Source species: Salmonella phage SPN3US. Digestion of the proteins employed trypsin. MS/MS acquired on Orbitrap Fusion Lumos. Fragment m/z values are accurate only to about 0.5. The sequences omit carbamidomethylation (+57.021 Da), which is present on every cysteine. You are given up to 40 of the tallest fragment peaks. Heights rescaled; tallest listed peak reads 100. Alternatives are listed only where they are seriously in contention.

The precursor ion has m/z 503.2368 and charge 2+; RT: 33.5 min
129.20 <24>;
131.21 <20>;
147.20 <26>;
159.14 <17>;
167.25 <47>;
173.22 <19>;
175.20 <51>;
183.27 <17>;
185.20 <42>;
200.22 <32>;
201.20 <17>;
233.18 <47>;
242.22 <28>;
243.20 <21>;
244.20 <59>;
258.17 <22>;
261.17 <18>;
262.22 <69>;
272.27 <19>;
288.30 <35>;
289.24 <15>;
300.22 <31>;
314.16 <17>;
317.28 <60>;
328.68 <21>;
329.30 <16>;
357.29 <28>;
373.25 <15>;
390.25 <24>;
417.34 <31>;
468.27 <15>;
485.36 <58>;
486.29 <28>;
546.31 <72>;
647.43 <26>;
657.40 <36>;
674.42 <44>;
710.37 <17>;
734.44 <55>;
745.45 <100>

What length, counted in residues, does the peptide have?
It has 8 residues.

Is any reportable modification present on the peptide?
No, none.

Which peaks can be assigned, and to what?
y1 175.20, a2 233.18, b2 261.17, y2 288.30, b3-18 314.16, y6^2+ 373.25, y3 417.34, y4 546.31, y5 674.42, y6 745.45

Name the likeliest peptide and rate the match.
EMAQEELR
Probability: 99%

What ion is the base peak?
That's y6 at m/z 745.45, in other words the last 6 residues (AQEELR), charge 1+.

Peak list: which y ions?
y1, y2, y3, y4, y5 and y6.